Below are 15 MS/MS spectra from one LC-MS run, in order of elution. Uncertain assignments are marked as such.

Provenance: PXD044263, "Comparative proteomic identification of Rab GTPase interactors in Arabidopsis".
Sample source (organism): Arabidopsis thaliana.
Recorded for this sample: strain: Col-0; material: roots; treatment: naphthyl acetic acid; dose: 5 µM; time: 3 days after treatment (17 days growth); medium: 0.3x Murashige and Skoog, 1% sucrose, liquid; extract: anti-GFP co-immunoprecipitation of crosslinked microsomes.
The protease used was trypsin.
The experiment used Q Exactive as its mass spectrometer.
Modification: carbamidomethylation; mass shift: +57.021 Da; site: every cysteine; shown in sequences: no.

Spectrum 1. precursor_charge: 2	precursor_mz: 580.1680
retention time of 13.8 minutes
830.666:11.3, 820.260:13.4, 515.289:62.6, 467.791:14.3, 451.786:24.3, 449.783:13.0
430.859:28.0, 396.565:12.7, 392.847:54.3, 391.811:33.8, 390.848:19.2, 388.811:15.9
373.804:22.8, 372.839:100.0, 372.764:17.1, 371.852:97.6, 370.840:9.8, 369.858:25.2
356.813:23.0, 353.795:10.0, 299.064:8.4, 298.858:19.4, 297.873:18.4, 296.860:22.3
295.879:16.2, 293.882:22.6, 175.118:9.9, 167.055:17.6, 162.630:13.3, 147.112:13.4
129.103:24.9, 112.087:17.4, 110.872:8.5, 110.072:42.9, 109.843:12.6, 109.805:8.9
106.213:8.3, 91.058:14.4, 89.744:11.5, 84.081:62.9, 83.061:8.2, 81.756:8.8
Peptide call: unidentified
Observed mass: 1158.321 Da

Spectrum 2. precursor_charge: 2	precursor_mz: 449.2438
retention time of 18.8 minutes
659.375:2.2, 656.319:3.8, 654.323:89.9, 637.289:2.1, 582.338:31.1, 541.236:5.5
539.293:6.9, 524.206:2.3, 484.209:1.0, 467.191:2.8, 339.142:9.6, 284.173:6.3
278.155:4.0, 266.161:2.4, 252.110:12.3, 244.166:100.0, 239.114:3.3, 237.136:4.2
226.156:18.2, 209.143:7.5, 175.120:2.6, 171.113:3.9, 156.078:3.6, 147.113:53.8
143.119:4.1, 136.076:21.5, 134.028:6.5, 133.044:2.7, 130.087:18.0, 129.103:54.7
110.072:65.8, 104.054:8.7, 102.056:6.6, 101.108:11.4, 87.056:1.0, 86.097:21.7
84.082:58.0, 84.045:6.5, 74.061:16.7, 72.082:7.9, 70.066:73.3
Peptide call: IGPRDDPK
Conf.: 0.65
Observed mass: 896.473 Da
Marked peaks:
immonium P: 70.066
immonium K-NH3: 84.082
immonium L/I: 86.097
immonium K: 101.108
y(1)-H2O: 129.103
y(1)-NH3: 130.087
a(2): 143.119
y(1): 147.113
b(2): 171.113
y(2)-H2O: 226.156
y(2): 244.166
b(5): 539.293
b(6): 654.323

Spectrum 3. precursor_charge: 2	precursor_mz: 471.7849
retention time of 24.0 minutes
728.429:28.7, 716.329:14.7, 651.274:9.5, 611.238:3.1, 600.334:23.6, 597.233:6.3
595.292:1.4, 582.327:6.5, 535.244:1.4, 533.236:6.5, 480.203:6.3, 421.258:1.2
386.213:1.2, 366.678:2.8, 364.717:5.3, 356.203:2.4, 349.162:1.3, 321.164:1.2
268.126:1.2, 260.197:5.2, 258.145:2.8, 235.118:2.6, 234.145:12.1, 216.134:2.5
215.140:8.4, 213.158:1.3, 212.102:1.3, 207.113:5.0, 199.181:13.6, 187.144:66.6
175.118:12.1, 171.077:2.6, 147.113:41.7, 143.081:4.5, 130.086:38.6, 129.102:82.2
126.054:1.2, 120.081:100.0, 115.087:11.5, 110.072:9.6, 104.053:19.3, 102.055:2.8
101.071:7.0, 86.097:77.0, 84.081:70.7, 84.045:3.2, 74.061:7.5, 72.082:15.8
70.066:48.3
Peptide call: TLKEGGPLK
Conf.: 0.80
Observed mass: 941.555 Da
Marked peaks:
immonium P: 70.066
a(1): 74.061
immonium E-H2O: 84.045
immonium K-NH3: 84.081
immonium L/I: 86.097
immonium E: 102.055
y(1)-H2O: 129.102
y(1)-NH3: 130.086
y(1): 147.113
a(2): 187.144
int GGP: 212.102
b(2): 215.140
int KE: 258.145
y(2): 260.197
y(7)-NH3++: 356.203
y(7)++: 364.717
y(8)++: 421.258
y(6)-H2O: 582.327
y(6): 600.334
y(7): 728.429

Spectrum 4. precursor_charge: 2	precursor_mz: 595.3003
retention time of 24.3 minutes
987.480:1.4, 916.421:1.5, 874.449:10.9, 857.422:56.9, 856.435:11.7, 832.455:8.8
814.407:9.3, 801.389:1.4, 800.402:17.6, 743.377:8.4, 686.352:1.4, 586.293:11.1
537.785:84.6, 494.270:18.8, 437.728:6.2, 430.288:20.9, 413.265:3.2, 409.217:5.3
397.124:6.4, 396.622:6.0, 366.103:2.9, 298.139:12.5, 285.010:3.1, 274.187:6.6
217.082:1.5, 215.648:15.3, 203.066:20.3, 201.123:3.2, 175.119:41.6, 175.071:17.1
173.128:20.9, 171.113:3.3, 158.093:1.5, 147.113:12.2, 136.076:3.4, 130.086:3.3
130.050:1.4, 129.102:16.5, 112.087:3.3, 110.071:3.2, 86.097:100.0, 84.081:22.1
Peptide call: DSLGGGGTDRVR
Conf.: 0.99
Chemical formula: C46H80N18O19; Calculated monoisotopic mass: 1188.5847 Da; Precursor error: +1.1 ppm; Share of listed intensity explained: 81%; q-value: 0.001; Observed mass: 1188.586 Da; Order not shown by the fragments: G5-D9
Marked peaks:
immonium L/I: 86.097
immonium R-NH3: 112.087
y(1)-NH3: 158.093
int LG: 171.113
int SL-CO: 173.128
a(2): 175.071
y(1): 175.119
int SL: 201.123
b(2): 203.066
int TD: 217.082
y(2): 274.187
b(3)-H2O: 298.139
y(8)++: 409.217
y(3)-NH3: 413.265
y(3): 430.288
y(9)++: 437.728
y(10)++: 494.270
y(11)++: 537.785
precursor-H2O++: 586.293
y(6)-NH3: 686.352
y(7)-NH3: 743.377
y(8)-NH3: 800.402
y(9)-H2O: 856.435
y(9)-NH3: 857.422
y(9): 874.449

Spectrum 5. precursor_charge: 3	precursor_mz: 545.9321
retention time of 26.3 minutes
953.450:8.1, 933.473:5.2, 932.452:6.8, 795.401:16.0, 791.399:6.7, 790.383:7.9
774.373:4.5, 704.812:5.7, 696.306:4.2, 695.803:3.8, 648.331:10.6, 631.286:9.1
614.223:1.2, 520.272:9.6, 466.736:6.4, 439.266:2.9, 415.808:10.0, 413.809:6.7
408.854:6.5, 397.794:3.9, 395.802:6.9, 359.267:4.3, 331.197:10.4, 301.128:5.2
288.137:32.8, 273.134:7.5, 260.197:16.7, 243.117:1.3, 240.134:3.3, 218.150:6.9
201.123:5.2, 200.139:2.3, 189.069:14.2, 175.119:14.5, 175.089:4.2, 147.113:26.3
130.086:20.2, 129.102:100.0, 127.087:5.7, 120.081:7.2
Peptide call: VKEESMHFQSNTAK
Conf.: 0.99
Chemical formula: C69H110N20O24S; Calculated monoisotopic mass: 1634.7723 Da; Precursor error: +1.4 ppm; Share of listed intensity explained: 56%; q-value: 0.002; Observed mass: 1634.774 Da; Order not shown by the fragments: V1-K2, E3-M6, S10-T12
Marked peaks:
immonium F: 120.081
y(1)-H2O: 129.102
y(1)-NH3: 130.086
y(1): 147.113
y(2)-H2O: 200.139
y(2)-NH3: 201.123
y(2): 218.150
y(8)++: 466.736
y(5): 520.272
y(11)-H2O++: 631.286
y(6): 648.331
y(12)-H2O++: 695.803
y(12)-H2O++ isotope: 696.306
y(12)++: 704.812
y(7): 795.401
y(8): 932.452

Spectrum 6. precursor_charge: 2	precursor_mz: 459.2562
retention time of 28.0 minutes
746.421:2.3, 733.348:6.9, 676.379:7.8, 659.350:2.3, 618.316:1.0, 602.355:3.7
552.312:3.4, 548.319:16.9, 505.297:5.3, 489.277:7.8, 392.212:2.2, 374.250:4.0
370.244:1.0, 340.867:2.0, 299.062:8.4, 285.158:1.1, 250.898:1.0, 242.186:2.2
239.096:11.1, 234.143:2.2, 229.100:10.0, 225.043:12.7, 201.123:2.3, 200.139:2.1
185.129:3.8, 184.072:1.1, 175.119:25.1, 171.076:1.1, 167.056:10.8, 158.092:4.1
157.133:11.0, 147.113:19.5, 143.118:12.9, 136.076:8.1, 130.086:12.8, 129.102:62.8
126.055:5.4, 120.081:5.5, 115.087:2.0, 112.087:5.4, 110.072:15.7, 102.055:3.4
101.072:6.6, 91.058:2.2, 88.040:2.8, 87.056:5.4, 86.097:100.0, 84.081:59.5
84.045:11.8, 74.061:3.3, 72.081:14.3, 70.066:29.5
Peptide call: SDLLDARK
Conf.: 0.60
Observed mass: 916.498 Da
Marked peaks:
immonium K-NH3: 84.081
immonium L/I: 86.097
immonium D: 88.040
immonium R-NH3: 112.087
y(1)-H2O: 129.102
y(1)-NH3: 130.086
y(1): 147.113
y(3): 374.250
y(4): 489.277
y(5): 602.355

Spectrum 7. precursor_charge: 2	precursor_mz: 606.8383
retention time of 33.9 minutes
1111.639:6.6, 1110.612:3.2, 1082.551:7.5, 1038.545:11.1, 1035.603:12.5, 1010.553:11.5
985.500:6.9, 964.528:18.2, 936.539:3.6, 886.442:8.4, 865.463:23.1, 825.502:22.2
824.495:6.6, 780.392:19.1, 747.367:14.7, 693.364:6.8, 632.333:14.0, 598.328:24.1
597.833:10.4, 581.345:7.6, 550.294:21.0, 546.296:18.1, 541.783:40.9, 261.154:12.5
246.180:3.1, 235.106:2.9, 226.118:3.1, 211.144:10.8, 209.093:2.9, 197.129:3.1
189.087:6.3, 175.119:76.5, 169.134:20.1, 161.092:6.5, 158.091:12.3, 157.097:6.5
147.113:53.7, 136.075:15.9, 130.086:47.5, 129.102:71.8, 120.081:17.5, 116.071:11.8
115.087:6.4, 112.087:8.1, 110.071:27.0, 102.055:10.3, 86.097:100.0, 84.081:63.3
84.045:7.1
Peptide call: IPVRDIASGER
Conf.: 0.85
Chemical formula: C51H89N17O17; Calculated monoisotopic mass: 1211.6622 Da; Precursor error: -0.2 ppm; Share of listed intensity explained: 42%; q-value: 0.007; Observed mass: 1211.662 Da; Order not shown by the fragments: V3-R4, I6-E10
Marked peaks:
immonium E-H2O: 84.045
immonium L/I: 86.097
immonium E: 102.055
immonium R-NH3: 112.087
y(1)-NH3: 158.091
y(1): 175.119
b(2): 211.144
y(10)-NH3++: 541.783
y(10)++: 550.294
b(5): 581.345
precursor-H2O++: 597.833
precursor-NH3++: 598.328
y(6): 632.333
y(7): 747.367
y(8)-NH3: 886.442
y(9)-NH3: 985.500
b(10): 1038.545
y(10)-NH3: 1082.551

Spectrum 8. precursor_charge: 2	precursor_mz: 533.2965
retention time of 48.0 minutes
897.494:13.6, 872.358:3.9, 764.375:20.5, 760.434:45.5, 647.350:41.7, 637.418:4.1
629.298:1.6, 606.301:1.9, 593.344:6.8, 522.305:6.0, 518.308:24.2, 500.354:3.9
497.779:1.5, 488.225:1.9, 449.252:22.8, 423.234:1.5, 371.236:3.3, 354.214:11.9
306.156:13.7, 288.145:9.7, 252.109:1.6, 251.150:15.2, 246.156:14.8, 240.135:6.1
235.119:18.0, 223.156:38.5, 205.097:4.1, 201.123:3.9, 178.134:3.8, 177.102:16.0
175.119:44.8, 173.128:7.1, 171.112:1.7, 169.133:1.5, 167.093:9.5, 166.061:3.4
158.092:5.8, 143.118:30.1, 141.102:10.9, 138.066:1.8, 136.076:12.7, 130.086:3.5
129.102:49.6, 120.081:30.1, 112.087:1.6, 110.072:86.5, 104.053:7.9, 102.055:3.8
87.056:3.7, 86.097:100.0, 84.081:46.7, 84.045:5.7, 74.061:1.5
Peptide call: APHIEFPVR
Conf.: 0.98
Chemical formula: C50H76N14O12; Calculated monoisotopic mass: 1064.5767 Da; Precursor error: +1.6 ppm; Share of listed intensity explained: 66%; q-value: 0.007; Observed mass: 1064.578 Da; Order not shown by the fragments: P7-V8
Marked peaks:
immonium E-H2O: 84.045
immonium L/I: 86.097
immonium E: 102.055
immonium H: 110.072
immonium R-NH3: 112.087
immonium F: 120.081
a(2): 141.102
y(1)-NH3: 158.092
y(1): 175.119
int HI-CO: 223.156
int PH: 235.119
int HI: 251.150
b(3)-H2O: 288.145
b(3): 306.156
y(3)-NH3: 354.214
y(3): 371.236
y(7)++: 449.252
y(8)++: 497.779
y(4): 518.308
y(5): 647.350
y(6): 760.434
y(7): 897.494

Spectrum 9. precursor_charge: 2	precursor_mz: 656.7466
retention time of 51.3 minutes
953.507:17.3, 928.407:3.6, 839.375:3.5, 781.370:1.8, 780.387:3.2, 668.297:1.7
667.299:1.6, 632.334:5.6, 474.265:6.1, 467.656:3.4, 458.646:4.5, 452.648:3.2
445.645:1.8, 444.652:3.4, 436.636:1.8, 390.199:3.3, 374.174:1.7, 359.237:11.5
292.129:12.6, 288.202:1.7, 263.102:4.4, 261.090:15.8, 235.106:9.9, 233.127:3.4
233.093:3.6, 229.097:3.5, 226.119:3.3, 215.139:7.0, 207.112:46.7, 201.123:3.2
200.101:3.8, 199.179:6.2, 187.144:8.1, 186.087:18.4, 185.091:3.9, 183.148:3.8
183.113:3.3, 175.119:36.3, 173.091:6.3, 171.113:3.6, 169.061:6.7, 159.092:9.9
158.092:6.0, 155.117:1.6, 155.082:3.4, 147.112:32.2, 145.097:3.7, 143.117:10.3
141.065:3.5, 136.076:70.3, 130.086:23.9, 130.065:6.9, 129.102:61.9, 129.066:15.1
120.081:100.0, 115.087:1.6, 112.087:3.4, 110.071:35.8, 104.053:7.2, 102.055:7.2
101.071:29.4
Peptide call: unidentified
Observed mass: 1311.479 Da

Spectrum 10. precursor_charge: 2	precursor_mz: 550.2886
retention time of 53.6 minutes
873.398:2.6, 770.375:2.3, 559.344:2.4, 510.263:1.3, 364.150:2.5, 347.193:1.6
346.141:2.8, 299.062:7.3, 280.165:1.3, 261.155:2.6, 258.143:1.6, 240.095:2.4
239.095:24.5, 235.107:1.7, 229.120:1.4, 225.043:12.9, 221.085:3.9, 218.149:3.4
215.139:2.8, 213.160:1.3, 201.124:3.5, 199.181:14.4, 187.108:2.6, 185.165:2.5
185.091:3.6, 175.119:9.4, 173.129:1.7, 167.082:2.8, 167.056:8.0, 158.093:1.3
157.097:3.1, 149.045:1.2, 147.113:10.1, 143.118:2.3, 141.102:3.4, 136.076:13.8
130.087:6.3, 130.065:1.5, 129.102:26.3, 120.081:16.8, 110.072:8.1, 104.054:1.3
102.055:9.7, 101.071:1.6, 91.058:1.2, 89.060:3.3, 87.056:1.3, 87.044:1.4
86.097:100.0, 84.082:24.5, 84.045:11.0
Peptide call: unidentified
Observed mass: 1098.563 Da

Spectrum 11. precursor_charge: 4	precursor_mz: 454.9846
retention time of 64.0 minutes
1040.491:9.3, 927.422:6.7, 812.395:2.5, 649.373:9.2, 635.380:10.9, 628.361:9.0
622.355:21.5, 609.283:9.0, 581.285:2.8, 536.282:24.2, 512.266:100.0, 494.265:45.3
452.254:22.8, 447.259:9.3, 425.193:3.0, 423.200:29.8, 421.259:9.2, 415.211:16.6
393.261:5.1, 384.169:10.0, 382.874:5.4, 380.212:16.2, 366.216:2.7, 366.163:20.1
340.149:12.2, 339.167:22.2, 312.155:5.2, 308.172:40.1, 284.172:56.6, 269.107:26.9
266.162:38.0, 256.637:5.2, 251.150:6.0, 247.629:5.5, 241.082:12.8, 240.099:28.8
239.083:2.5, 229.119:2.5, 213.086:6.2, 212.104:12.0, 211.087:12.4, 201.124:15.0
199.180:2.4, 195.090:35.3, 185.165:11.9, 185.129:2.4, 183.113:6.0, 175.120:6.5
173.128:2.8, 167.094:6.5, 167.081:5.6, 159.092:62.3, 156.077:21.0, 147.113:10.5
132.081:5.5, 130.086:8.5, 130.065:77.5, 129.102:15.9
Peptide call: unidentified
Observed mass: 1815.909 Da

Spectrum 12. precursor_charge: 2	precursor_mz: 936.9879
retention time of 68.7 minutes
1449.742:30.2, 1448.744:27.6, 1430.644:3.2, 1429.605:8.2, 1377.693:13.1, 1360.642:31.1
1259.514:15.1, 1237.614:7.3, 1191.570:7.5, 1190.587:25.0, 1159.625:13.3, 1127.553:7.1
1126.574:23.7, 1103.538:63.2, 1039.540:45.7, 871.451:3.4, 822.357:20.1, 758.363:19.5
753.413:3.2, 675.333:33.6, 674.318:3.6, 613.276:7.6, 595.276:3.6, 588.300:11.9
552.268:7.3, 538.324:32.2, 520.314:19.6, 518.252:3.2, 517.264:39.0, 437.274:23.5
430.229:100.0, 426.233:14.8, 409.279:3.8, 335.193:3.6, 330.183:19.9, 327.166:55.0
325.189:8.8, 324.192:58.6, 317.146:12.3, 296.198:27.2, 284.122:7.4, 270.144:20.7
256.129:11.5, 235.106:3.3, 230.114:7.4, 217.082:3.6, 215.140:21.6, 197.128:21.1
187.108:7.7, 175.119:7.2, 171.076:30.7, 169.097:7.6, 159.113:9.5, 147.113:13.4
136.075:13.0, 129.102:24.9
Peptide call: no reliable match
Observed mass: 1871.961 Da

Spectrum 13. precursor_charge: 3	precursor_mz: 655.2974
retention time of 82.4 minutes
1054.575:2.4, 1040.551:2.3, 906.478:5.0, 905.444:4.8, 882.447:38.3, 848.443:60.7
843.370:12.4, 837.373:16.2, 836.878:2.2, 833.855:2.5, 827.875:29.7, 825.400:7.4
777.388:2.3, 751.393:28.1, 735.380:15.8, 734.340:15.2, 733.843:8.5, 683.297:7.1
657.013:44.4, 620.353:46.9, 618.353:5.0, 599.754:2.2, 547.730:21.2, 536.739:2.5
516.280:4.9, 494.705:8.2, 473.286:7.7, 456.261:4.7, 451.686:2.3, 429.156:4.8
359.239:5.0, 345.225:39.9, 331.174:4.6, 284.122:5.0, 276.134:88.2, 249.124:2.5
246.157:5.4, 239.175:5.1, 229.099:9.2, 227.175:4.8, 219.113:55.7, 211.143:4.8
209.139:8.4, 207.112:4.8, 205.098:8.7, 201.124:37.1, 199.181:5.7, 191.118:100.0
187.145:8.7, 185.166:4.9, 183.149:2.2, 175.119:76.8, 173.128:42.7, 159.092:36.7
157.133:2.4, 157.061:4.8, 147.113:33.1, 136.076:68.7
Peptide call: none found
Observed mass: 1962.870 Da

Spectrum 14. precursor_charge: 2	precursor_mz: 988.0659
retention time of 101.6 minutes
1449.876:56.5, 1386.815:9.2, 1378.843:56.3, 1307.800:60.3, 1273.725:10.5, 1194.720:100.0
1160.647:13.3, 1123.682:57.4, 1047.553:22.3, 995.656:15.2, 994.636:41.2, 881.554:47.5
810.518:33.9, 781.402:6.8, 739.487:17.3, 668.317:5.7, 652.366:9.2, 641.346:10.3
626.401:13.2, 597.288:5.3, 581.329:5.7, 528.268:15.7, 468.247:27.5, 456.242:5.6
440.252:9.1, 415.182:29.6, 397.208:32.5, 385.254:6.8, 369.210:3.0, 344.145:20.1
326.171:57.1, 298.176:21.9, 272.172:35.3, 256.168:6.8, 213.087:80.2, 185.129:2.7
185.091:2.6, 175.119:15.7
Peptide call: unassigned
Observed mass: 1974.117 Da

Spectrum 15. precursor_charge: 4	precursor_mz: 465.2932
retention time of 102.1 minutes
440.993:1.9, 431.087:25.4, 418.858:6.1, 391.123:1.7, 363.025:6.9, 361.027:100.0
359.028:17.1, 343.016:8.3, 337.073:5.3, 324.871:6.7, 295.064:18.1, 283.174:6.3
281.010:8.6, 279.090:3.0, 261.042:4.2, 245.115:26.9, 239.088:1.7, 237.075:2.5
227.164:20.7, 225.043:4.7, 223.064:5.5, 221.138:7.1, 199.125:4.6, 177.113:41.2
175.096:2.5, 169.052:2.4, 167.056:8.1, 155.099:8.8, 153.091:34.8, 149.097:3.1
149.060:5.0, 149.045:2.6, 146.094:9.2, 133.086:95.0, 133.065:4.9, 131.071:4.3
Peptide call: unidentified
Observed mass: 1857.144 Da